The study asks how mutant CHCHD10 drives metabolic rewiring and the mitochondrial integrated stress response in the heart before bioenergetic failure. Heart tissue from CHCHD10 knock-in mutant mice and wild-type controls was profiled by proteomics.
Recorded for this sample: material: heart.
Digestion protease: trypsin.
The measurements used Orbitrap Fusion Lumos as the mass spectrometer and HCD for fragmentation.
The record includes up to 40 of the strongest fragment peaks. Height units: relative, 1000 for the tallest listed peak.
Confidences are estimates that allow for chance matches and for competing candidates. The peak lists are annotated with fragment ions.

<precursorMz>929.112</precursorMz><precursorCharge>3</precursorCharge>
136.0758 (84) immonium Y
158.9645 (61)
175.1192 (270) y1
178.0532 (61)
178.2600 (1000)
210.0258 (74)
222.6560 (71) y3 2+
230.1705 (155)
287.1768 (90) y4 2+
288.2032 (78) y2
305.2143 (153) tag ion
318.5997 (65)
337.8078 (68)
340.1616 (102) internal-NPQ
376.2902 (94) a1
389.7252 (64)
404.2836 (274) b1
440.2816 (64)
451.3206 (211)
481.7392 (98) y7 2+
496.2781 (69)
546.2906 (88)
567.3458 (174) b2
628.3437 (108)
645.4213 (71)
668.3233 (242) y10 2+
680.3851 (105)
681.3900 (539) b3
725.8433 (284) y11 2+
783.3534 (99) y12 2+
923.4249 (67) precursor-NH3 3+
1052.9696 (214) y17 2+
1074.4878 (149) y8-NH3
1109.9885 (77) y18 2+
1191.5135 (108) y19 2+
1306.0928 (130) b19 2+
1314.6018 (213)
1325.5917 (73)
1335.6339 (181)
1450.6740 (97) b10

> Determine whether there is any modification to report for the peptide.
Yes, it has a TMTpro tag on the N-terminus.

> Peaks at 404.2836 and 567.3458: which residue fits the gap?
The difference is 163.0622, which corresponds to tyrosine (Y), residue mass 163.0633.

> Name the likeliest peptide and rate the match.
(tmtpro)-VYNPQNAEDDMIEMEEERLR (high)

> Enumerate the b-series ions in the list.
b1, b2, b3, b10 and b19.

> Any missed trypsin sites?
Cleavage was missed after R18, for a total of 1.